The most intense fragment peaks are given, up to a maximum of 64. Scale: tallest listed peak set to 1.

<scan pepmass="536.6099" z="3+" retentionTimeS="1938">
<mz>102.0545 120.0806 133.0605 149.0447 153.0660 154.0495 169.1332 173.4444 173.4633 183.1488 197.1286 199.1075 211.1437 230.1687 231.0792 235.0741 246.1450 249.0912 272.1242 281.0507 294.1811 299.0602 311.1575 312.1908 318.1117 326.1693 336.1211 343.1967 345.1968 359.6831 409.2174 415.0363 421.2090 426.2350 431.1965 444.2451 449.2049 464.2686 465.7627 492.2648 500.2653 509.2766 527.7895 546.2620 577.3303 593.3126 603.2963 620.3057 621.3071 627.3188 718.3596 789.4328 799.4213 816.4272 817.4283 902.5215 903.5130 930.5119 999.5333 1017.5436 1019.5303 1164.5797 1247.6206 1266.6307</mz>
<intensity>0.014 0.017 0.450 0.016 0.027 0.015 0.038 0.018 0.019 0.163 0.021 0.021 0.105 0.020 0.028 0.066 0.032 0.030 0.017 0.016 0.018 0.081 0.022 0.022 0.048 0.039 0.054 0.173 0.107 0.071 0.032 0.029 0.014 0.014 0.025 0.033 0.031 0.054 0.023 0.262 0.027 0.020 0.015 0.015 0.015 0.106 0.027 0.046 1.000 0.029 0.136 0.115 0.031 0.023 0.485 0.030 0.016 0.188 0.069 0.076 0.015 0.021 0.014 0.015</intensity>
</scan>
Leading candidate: [TMT6plex]-DFEPVLSM[Oxidation]TPLN - 0.99
Elemental formula: C69[13C]4H115N14[15N]O23S; Bond coverage: 11 of 11; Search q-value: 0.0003; Source protein: Photosystem II CP43 reaction center protein (psbC, P56778)
Peak assignments: y1 +N 133.0605 | y2 +L 246.1450 | y3 +P 343.1967 | y4 +T 444.2451 | b1 +[TMT6plex]-D 345.1968 | b2 +F 492.2648 | b3 +E 621.3071 | b4 +P 718.3596 | b5 +V 817.4283 | b6 +L 930.5119 | b7 +S 1017.5436 | b8 +M[Oxidation] 1164.5797 | y3-NH3 326.1693 | y4-H2O 426.2350 | b3-H2O 603.2963 | b5-H2O 799.4213 | b7-H2O 999.5333 | b9-H2O 1247.6206 | a2 464.2686 | a3 593.3126 | a5 789.4328 | a6 902.5215 | internal PV-CO 169.1332 | internal PL-CO 183.1488 | internal PV 197.1286 | internal TP 199.1075 | internal PL 211.1437 | internal M[Oxidation]T-H2O 231.0792 | internal SM[Oxidation] 235.0741 | internal M[Oxidation]T 249.0912 | internal TPL-H2O 294.1811 | internal TPL 312.1908 | internal SM[Oxidation]T-H2O 318.1117 | internal SM[Oxidation]T 336.1211 | internal LSM[Oxidation]T 449.2049 | imm E 102.0545 | imm F 120.0806 | whole tag 230.1687

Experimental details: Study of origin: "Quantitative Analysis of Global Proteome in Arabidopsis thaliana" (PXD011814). The analysed material came from Arabidopsis thaliana. Sample details: material: seedling. Proteolysis was carried out with trypsin. MS2 spectra: HCD, acquired on Q Exactive.